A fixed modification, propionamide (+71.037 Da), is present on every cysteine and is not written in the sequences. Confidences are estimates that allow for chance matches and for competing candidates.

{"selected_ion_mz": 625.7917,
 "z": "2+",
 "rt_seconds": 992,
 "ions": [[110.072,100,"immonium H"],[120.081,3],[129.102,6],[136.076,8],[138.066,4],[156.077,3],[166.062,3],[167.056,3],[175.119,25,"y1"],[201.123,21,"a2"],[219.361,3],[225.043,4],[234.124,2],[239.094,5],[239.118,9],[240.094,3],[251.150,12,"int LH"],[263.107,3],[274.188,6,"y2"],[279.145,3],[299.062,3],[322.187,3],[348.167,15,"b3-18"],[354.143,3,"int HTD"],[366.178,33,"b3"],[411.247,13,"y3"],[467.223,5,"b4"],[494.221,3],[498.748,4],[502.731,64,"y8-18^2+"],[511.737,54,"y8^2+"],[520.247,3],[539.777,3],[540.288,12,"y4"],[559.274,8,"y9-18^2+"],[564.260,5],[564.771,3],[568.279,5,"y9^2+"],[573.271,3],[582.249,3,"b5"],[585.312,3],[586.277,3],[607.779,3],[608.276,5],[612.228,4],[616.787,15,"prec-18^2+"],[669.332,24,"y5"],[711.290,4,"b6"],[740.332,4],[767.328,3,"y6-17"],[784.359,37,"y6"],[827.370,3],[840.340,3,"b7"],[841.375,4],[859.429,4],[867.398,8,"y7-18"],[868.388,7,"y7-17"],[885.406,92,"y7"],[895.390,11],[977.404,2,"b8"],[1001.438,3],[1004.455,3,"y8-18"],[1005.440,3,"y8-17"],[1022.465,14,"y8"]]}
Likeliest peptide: DLHTDEEHVR [99%]
Chemical formula: C51H79N17O20; Explained intensity: 81%; Bond coverage: 9 of 9; Observed mass: 1249.569 Da

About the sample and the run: The digestion used trypsin. Instrument of acquisition: Q Exactive.